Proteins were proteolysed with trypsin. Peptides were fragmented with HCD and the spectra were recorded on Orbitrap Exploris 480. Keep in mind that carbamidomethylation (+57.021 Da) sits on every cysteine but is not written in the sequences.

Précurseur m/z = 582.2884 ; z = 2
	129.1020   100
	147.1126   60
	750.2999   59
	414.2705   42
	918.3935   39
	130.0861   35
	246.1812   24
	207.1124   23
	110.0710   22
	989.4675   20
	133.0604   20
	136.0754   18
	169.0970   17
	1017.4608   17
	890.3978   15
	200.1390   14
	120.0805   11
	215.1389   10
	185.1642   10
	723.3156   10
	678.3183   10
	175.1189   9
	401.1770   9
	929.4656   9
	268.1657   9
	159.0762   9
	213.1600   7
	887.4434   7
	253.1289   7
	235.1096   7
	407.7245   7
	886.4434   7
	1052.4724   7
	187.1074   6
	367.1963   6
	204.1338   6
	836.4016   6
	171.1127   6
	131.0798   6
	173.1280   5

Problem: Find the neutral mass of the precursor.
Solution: 1162.562 Da. Working: subtract the proton mass 1.00728 from the m/z, then multiply by 2.

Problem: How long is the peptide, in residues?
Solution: The peptide has 10 residues.

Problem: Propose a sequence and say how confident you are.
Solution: SFDERDPAVK [95%]

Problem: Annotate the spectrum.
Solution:
- 120.0805: immonium F
- 129.1020: y1-H2O
- 130.0861: y1-NH3
- 147.1126: y1
- 169.0970: PA internal
- 171.1127: AV internal
- 207.1124: a2
- 235.1096: b2
- 246.1812: y2
- 268.1657: PAV internal
- 401.1770: DER internal
- 407.7245: y7++
- 414.2705: y4
- 750.2999: b6
- 890.3978: a8
- 918.3935: b8
- 929.4656: y8
- 989.4675: a9
- 1017.4608: b9

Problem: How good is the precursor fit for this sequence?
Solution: Calculated m/z: 582.2882; error: +0.3 ppm.

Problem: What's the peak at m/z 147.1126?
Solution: Ion: y1. m/z: 147.1126. Corresponds to the last residue (K), charge 1+.

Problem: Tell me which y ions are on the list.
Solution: y1, y2, y4, y7 and y8.

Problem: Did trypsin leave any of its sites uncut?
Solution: The enzyme failed to cut after R5, giving a count of 1.